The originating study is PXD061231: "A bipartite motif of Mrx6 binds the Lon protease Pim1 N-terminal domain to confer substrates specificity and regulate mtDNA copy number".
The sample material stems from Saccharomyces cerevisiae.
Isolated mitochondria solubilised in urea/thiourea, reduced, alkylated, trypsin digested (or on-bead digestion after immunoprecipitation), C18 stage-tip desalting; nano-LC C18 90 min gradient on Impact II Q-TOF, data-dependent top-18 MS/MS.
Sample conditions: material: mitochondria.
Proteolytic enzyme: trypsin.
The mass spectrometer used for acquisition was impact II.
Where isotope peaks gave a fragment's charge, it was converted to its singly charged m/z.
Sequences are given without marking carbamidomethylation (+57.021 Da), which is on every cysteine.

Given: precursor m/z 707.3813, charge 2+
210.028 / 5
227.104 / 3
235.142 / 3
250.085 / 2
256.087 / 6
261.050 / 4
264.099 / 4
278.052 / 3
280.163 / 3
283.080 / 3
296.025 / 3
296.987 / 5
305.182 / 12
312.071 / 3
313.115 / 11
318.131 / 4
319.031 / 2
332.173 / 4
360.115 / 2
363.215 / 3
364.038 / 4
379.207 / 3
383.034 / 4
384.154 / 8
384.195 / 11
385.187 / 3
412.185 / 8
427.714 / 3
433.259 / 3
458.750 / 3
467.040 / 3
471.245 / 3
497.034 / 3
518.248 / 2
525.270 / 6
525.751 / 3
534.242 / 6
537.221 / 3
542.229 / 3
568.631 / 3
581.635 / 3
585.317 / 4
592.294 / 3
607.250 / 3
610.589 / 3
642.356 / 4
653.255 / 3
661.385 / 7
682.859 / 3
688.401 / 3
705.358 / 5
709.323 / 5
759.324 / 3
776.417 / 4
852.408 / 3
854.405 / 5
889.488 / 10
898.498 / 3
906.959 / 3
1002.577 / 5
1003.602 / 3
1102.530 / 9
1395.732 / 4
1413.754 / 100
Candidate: (-17.03)-QSNVLLDKDITGK - 0.99
Modifications: cyclisation to pyroglutamate on the N-terminus
Theoretical neutral mass: 1412.7511 Da
Backbone bonds with an ion: 6 of 12
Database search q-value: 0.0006
Protein: Small ribosomal subunit protein mS29 (RSM23, Q01163)
Residues: 408-420
Observed mass: 1412.748 Da
Order taken from the database: Q1-N3, K8-I10, T11-K13
Peak annotations:
- 305.182: y3
- 313.115: b3
- 412.185: b4
- 525.270: b5
- 661.385: y6
- 776.417: y7
- 889.488: y8
- 1002.577: y9
- 1413.754: prec